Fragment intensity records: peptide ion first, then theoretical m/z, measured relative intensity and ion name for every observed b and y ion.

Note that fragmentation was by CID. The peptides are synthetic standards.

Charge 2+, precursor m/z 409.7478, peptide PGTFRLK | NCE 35
```text
147.113;8% [y1]
155.081;30% [b2]
256.129;14% [b3]
260.197;7% [y2]
280.153;5% [b5 2+]
332.711;16% [y5 2+]
336.695;49% [b6 2+]
361.221;29% [y6 2+]
403.198;4% [b4]
416.298;10% [y3]
559.299;12% [b5]
563.366;41% [y4]
664.414;71% [y5]
672.383;34% [b6]
721.436;100% [y6]
```

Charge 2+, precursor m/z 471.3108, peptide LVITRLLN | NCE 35
```text
213.160;35% [b2]
246.145;4% [y2]
326.244;6% [b3]
348.742;2% [b6 2+]
359.229;3% [y3]
365.235;19% [y6 2+]
405.284;6% [b7 2+]
414.769;2% [y7 2+]
427.292;4% [b4]
515.330;6% [y4]
583.393;5% [b5]
616.378;22% [y5]
696.477;12% [b6]
729.462;100% [y6]
809.561;38% [b7]
828.530;1% [y7]
```

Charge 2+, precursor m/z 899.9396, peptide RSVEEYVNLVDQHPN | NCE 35
```text
343.209;2% [b3]
367.172;4% [y3]
472.251;12% [b4]
489.238;2% [b8 2+]
495.231;17% [y4]
545.780;7% [b9 2+]
595.314;5% [b10 2+]
601.294;9% [b5]
610.258;12% [y5]
652.828;2% [b11 2+]
709.326;8% [y6]
716.857;2% [b12 2+]
728.839;2% [y12 2+]
764.357;17% [b6]
778.373;1% [y13 2+]
785.386;100% [b13 2+]
822.410;5% [y7]
833.913;17% [b14 2+]
863.426;17% [b7]
936.453;8% [y8]
977.469;12% [b8]
1035.522;4% [y9]
1090.553;19% [b9]
1189.621;35% [b10]
1198.585;6% [y10]
1304.648;86% [b11]
1327.628;3% [y11]
1432.707;49% [b12]
1569.766;28% [b13]
```

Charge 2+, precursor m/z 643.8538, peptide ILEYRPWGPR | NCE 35
```text
227.175;4% [b2]
272.172;1% [y2]
306.666;1% [y5 2+]
329.193;3% [y3]
356.218;3% [b3]
384.717;2% [y6 2+]
466.248;100% [y7 2+]
515.273;2% [y4]
530.770;2% [y8 2+]
587.312;4% [y9 2+]
612.325;44% [y5]
675.382;13% [b5]
931.490;1% [y7]
958.515;4% [b7]
1015.536;5% [b8]
1060.532;1% [y8]
1112.589;3% [b9]
```

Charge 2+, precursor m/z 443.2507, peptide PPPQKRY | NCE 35
```text
195.113;3% [b2]
338.182;1% [y2]
346.198;31% [y5 2+]
352.714;4% [b6 2+]
394.724;100% [y6 2+]
466.277;2% [y3]
594.336;2% [y4]
691.389;26% [y5]
788.441;6% [y6]
```